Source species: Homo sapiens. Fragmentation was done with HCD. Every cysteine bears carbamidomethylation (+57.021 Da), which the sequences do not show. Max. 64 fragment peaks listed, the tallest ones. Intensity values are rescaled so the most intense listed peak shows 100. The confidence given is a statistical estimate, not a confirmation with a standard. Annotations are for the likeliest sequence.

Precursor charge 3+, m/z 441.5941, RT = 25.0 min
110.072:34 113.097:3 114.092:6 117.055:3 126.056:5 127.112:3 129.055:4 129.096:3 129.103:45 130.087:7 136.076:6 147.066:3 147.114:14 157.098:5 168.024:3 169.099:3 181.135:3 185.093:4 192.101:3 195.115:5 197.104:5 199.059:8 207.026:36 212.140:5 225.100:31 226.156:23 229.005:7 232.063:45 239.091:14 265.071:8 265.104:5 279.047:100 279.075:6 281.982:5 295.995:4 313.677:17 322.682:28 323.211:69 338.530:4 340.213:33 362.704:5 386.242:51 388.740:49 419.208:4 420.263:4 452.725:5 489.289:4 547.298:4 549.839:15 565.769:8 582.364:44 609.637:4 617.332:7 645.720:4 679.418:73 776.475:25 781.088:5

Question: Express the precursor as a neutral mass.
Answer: That works out to 1321.760 Da: (m/z − 1.00728) × 3.

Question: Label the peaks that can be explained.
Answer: y1 +K at 147.114, y4 +PAA at 386.242, y6 +PV at 582.364, y7 +P at 679.418, y7(2+) at 340.213, y8 +P at 776.475, y8(2+) at 388.740, y11(2+) +PPK at 549.839, b2 +HS at 225.100, b4 +PP at 419.208, b5 +K at 547.298, b6(2+) +P at 322.682, y1-H2O at 129.103, y1-NH3 at 130.087, b6-H2O(2+) at 313.677, a2 at 197.104, SP-CO internal at 157.098, PA internal at 169.099, SP internal at 185.093, PP internal at 195.115, PK internal at 226.156, PPK internal at 323.211, PPKP internal at 420.263, imm H at 110.072

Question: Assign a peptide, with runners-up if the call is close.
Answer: HSPPKPPPVPAAK (99%)

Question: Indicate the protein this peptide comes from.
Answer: Zinc finger and BTB domain-containing protein 42 (ZBTB42, B2RXF5), residues 243 to 255.

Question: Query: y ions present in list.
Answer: y1, y4, y6, y7, y8 and y11.

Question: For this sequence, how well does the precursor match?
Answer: The calculated value is m/z 441.5908, and the resulting error is +7.4 ppm.